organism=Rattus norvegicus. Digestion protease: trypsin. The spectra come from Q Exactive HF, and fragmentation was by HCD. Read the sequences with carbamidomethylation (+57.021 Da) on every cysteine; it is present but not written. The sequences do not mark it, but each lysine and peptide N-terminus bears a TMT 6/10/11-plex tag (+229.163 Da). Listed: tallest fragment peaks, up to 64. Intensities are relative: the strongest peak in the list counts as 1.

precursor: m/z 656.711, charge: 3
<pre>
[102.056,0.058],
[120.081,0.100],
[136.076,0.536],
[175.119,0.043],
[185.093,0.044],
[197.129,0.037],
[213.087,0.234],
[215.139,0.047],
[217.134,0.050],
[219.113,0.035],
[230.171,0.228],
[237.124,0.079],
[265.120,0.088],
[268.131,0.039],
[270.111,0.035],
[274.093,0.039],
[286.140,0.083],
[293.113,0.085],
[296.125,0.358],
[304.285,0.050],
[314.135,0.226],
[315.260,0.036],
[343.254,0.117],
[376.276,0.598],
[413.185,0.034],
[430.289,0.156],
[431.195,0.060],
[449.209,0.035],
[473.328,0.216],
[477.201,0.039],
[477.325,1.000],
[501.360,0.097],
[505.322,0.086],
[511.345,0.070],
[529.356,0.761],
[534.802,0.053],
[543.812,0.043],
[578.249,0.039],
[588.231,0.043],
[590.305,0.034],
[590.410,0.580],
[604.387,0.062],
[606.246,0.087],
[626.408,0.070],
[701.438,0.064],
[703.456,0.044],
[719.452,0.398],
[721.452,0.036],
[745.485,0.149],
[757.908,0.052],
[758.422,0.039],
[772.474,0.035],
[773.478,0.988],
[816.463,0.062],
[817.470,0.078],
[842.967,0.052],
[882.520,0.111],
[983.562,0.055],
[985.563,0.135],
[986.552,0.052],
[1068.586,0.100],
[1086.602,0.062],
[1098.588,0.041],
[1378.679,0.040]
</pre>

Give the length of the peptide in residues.
Number of residues: 13.

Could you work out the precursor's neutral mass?
First m/z − 1.00728, then × 3: 1967.111 Da.

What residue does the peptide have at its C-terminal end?
Lysine, i.e. K.

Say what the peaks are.
y(2)+ = 477.33, b(5)+ = 773.48, b(3)+ = 529.36, y(1)+ = 376.28, y(3)+ = 590.41, immonium Y = 136.08, y(4)+ = 719.45, int(PDT-H2O) = 296.13, int(PD) = 213.09, tag ion = 230.17, int(PDT) = 314.14, b(2)+ = 430.29, a(5)+ = 745.49, b(7)+ = 985.56, b(1)+ = 343.25, y(5)+ = 882.52, immonium F = 120.08, b(8)-H2O+ = 1068.59, a(3)+ = 501.36, int(TY) = 265.12, int(PDTYE) = 606.25, int(YE) = 293.11, int(TY-CO) = 237.12, b(3)-H2O+ = 511.35, b(4)+ = 626.41, y(4)-H2O+ = 701.44, b(8)+ = 1086.60, immonium E = 102.06, y(6)+ = 983.56, int(IT) = 215.14, int(PD-CO) = 185.09, y(7)+ = 1098.59, int(PDTY) = 477.20, int(VP) = 197.13, a(1)+ = 315.26

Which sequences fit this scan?
ISVPFPDTYEITK 99%

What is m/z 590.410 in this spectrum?
The peak at m/z 590.410 belongs to y(3)+, i.e. the last 3 residues (ITK), charge 1+.

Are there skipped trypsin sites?
It has none.